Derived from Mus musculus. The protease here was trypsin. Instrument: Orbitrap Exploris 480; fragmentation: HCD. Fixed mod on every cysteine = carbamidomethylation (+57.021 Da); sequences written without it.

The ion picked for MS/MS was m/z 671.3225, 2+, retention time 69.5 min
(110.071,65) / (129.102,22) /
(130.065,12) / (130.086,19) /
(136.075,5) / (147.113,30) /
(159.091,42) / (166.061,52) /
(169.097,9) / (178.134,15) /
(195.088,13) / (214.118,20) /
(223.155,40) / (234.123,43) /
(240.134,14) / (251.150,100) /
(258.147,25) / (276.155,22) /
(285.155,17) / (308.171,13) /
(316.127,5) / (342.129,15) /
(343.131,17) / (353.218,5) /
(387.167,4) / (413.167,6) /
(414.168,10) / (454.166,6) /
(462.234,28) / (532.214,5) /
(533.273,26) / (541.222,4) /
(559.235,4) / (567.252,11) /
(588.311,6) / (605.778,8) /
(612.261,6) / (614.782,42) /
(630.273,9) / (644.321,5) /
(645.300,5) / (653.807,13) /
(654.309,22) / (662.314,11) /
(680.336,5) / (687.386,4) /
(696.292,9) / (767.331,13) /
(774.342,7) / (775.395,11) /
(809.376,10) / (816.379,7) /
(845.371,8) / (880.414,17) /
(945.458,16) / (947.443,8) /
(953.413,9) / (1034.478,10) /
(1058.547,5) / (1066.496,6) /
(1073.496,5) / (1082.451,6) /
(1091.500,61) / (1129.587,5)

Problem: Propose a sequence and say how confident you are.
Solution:
#1 LHGSGDLEAWEK (0.99)

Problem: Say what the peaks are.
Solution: 110.071 [H immonium] | 129.102 [y1-H2O] | 130.086 [y1-NH3] | 147.113 [y1] | 159.091 [W immonium] | 195.088 [internal HG] | 223.155 [a2] | 251.150 [b2] | 258.147 [y2-H2O] | 276.155 [y2] | 308.171 [b3] | 316.127 [internal WE] | 387.167 [internal EAW] | 462.234 [y3] | 533.273 [y4] | 567.252 [b6] | 605.778 [y11-H2O 2+] | 614.782 [y11 2+] | 662.314 [y5] | 680.336 [b7] | 775.395 [y6] | 809.376 [b8] | 880.414 [b9] | 947.443 [y8] | 1034.478 [y9] | 1066.496 [b10] | 1073.496 [y10-H2O] | 1091.500 [y10]
Likely co-fragmented peptide: VNAIEEVNNNVK (2+, m/z 671.85): 214.118 [b2] | 285.155 [b3] | 588.311 [y5] | 945.458 [y8] | 1058.547 [y9] | 1129.587 [y10]